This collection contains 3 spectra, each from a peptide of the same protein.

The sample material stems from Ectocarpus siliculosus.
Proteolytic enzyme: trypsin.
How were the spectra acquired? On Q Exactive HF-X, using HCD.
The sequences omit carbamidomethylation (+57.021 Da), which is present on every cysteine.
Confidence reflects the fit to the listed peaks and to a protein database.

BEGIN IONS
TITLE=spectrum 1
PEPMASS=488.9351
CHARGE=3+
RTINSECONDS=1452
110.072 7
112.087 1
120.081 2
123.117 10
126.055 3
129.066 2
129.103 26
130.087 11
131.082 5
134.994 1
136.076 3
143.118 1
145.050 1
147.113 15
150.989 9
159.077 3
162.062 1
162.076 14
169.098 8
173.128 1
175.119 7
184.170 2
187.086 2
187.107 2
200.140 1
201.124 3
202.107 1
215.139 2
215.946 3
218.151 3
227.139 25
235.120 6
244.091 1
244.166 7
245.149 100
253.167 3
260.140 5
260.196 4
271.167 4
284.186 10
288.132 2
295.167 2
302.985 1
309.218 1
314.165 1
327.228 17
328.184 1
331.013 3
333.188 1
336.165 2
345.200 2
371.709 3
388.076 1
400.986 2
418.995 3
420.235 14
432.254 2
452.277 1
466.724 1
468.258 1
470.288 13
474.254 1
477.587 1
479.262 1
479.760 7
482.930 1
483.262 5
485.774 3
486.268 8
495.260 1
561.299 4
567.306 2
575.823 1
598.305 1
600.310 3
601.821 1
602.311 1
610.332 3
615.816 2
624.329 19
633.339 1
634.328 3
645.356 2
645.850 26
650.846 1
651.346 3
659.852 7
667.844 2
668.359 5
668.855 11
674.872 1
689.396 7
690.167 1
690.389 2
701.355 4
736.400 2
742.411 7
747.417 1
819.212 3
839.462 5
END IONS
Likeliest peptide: LRTDNTIRYNAK
Estimated probability: 0.99
Assigned peaks: 147.113 (y1); 218.151 (y2); 495.260 (y4); 651.346 (y5); 598.305 (y10²⁺); 486.268 (b4); 600.310 (b5); 701.355 (b6); 485.774 (b8²⁺); 567.306 (b9²⁺); 624.329 (b10²⁺); 659.852 (b11²⁺); 129.103 (y1-H2O); 130.087 (y1-NH3); 200.140 (y2-H2O); 201.124 (y2-NH3); 634.328 (y5-NH3); 747.417 (y6-NH3); 667.844 (y11-NH3²⁺); 253.167 (b2-NH3); 468.258 (b4-H2O); 235.120 (b4-NH3²⁺); 615.816 (b10-NH3²⁺); 650.846 (b11-H2O²⁺); 482.930 (parent-H2O³⁺); 483.262 (parent-NH3³⁺); 112.087 (imm R-NH3); 136.076 (imm Y)

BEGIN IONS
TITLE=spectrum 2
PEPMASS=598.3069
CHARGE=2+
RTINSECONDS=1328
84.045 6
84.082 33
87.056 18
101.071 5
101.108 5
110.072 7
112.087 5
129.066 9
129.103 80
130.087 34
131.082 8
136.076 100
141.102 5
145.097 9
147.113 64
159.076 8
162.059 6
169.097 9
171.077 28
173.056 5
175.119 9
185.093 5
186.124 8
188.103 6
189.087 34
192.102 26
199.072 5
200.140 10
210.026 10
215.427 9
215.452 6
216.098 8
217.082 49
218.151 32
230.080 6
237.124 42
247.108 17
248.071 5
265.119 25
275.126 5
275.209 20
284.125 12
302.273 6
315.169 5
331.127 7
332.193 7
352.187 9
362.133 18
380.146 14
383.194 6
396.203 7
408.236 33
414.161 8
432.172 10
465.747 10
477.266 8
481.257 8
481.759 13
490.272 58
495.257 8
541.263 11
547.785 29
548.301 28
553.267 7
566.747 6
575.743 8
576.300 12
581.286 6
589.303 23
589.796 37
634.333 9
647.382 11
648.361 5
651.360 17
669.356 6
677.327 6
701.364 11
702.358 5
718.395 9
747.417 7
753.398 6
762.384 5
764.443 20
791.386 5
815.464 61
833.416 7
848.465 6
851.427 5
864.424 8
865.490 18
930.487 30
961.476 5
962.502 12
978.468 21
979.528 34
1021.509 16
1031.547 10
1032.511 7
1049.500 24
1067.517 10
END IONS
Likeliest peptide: TDNTIRYNAK
Estimated probability: 0.99
Assigned peaks: 147.113 (y1); 218.151 (y2); 332.193 (y3); 495.257 (y4); 651.360 (y5); 764.443 (y6); 865.490 (y7); 979.528 (y8); 490.272 (y8²⁺); 547.785 (y9²⁺); 217.082 (b2); 331.127 (b3); 432.172 (b4); 701.364 (b6); 864.424 (b7); 978.468 (b8); 1049.500 (b9); 129.103 (y1-H2O); 130.087 (y1-NH3); 200.140 (y2-H2O); 315.169 (y3-NH3); 634.333 (y5-NH3); 747.417 (y6-NH3); 848.465 (y7-NH3); 962.502 (y8-NH3); 481.759 (y8-NH3²⁺); 199.072 (b2-H2O); 414.161 (b4-H2O); 189.087 (a2); 1021.509 (a9); 589.303 (parent-H2O²⁺); 589.796 (parent-NH3²⁺); 188.103 (NT-CO internal); 216.098 (NT internal); 84.082 (imm K-NH3); 87.056 (imm N); 101.108 (imm K); 112.087 (imm R-NH3); 136.076 (imm Y)

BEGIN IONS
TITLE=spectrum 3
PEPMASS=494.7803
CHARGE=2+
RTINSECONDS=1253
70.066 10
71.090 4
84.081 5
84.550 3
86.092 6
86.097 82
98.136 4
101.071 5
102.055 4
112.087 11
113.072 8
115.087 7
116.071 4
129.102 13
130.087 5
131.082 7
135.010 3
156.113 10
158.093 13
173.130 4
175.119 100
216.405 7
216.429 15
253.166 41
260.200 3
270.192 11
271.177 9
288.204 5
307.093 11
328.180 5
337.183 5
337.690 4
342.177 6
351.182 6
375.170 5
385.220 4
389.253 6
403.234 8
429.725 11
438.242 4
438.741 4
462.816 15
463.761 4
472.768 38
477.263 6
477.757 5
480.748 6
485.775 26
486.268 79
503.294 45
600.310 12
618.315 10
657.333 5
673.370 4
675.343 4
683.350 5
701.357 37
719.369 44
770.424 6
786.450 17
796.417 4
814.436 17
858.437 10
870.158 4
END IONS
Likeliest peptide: LRTDNTIR
Estimated probability: 0.99
Assigned peaks: 175.119 (y1); 288.204 (y2); 389.253 (y3); 503.294 (y4); 618.315 (y5); 719.369 (y6); 438.242 (y7²⁺); 270.192 (b2); 486.268 (b4); 600.310 (b5); 701.357 (b6); 351.182 (b6²⁺); 814.436 (b7); 158.093 (y1-NH3); 271.177 (y2-NH3); 858.437 (y7-NH3); 429.725 (y7-NH3²⁺); 253.166 (b2-NH3); 683.350 (b6-H2O); 342.177 (b6-H2O²⁺); 786.450 (a7); 485.775 (parent-H2O²⁺); 86.097 (imm L/I); 112.087 (imm R-NH3); 438.741 (y7²⁺ M+1)

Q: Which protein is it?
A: 60S ribosomal protein L39 (Esi_0077_0072, D8LSX1).

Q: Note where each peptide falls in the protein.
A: LRTDNTIR (29-36), LRTDNTIRYNAK (29-40), TDNTIRYNAK (31-40).

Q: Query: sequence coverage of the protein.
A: Of 51 residues, they cover 12 (24%).